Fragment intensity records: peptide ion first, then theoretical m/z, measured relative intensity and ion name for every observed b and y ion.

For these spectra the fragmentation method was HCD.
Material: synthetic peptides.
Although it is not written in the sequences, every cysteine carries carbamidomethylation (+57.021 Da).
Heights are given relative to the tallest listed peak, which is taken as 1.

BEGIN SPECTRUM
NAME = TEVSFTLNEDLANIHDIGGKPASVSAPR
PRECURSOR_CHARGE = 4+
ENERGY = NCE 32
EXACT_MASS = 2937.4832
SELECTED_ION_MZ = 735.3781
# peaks
175.119:0.01 y1
231.098:1.00 b2
272.172:0.03 y2
330.166:0.16 b3
343.209:0.02 y3
344.193:0.02 y7²⁺
392.719:0.16 y8²⁺
417.198:0.07 b4
430.241:0.08 y4
464.585:0.01 y14³⁺
513.788:0.05 y11²⁺
529.309:0.03 y5
540.294:0.01 y16³⁺
570.330:0.09 y12²⁺
601.667:0.03 y18³⁺
616.341:0.11 y6
627.844:0.07 y13²⁺
640.010:0.04 y19³⁺
665.314:0.03 b6
683.024:0.03 y20³⁺
687.378:0.08 y7
696.373:0.22 y14²⁺
721.038:0.14 y21³⁺
752.915:0.07 y15²⁺
758.733:0.10 y22³⁺
778.398:0.01 b7
784.431:0.52 y8
792.415:0.11 y23³⁺
809.937:0.20 y16²⁺
841.438:0.04 y24³⁺
845.455:0.29 y17²⁺
870.449:0.04 y25³⁺
892.441:0.03 b8
901.997:0.21 y18²⁺
903.472:0.04 y26³⁺
912.526:0.02 y9
959.511:0.28 y19²⁺
969.548:0.04 y10
1021.484:0.02 b9
1024.032:0.19 y20²⁺
1026.569:0.12 y11
1081.053:0.37 y21²⁺
1136.511:0.02 b10
1137.595:0.14 y22²⁺
1139.653:0.08 y12
1188.119:0.08 y23²⁺
1249.595:0.01 b11
1254.680:0.07 y13
1391.739:0.06 y14
END SPECTRUM

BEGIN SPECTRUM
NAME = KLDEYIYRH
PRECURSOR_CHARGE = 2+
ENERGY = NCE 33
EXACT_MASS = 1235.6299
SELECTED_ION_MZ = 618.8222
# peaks
156.077:0.45 y1
242.186:0.08 b2
357.213:0.09 b3
475.241:0.14 y3
541.287:0.10 b8²⁺
588.325:0.16 y4
751.389:0.28 y5
880.431:0.35 y6
995.458:1.00 y7
1108.542:0.45 y8
END SPECTRUM

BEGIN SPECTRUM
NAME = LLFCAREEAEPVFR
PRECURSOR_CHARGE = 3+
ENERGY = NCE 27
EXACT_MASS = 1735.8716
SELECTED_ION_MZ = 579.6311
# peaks
175.119:0.01 y1
227.175:0.11 b2
259.658:0.03 y4²⁺
322.187:0.01 y2
374.244:0.01 b3
421.256:0.01 y3
518.309:0.10 y4
566.791:0.01 y9²⁺
602.309:0.05 y10²⁺
647.351:0.01 y5
682.325:0.18 y11²⁺
718.388:0.01 y6
755.859:1.00 y12²⁺
812.401:0.17 y13²⁺
847.431:0.01 y7
976.473:0.01 y8
1019.498:0.01 b8
1090.535:0.01 b9
1219.578:0.01 b10
END SPECTRUM

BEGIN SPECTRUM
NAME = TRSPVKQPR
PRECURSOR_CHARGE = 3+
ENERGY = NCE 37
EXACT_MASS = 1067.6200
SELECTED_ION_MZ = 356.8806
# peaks
175.119:1.00 y1
258.156:0.14 b2
272.172:0.22 y2
345.188:0.44 b3
400.230:0.12 y3
528.325:0.17 y4
541.309:0.09 b5
END SPECTRUM

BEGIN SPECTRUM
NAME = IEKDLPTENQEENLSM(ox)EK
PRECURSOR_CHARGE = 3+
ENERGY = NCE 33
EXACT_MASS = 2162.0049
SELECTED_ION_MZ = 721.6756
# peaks
147.113:0.18 y1
243.134:0.42 b2
276.155:0.12 y2
371.229:0.08 b3
423.191:0.27 y3
486.256:0.44 b4
510.223:1.00 y4
520.767:0.14 b9²⁺
599.340:0.58 b5
623.307:0.31 y5
649.317:0.09 b11²⁺
696.393:0.53 b6
737.350:0.50 y6
866.392:0.73 y7
926.483:0.29 b8
995.435:0.61 y8
1040.526:0.10 b9
1123.494:0.12 y9
END SPECTRUM

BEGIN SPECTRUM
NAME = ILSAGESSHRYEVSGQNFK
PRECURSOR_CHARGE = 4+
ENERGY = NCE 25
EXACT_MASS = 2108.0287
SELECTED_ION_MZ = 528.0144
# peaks
147.113:0.01 y1
227.175:0.10 b2
294.181:0.01 y2
314.207:0.01 b3
340.672:0.01 y6²⁺
408.224:0.01 y3
455.562:0.01 y11³⁺
484.572:0.01 y12³⁺
513.583:0.01 y13³⁺
556.597:0.01 y14³⁺
575.604:0.07 y15³⁺
593.304:0.01 y5
599.283:0.07 y16³⁺
614.309:0.02 y10²⁺
628.294:1.00 y17³⁺
665.989:0.27 y18³⁺
680.336:0.03 y6
682.839:0.02 y11²⁺
715.357:0.01 b13²⁺
726.355:0.02 y12²⁺
769.871:0.05 y13²⁺
779.405:0.01 y7
834.392:0.01 y14²⁺
862.903:0.08 y15²⁺
898.422:0.03 y16²⁺
908.435:0.01 b17²⁺
908.447:0.01 y8
941.938:0.01 y17²⁺
1071.510:0.01 y9
END SPECTRUM

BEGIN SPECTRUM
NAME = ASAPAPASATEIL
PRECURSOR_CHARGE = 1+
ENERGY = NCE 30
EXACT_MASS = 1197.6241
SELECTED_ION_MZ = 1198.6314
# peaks
132.102:0.01 y1
159.076:0.03 b2
230.114:0.03 b3
245.186:0.04 y2
327.166:0.80 b4
374.229:0.01 y3
398.203:0.45 b5
475.276:0.02 y4
495.256:0.41 b6
566.293:0.32 b7
633.345:0.04 y6
653.325:0.21 b8
724.362:0.20 b9
801.435:1.00 y8
825.410:0.11 b10
872.472:0.05 y9
954.453:0.18 b11
969.525:0.49 y10
1040.562:0.12 y11
1067.537:0.10 b12
END SPECTRUM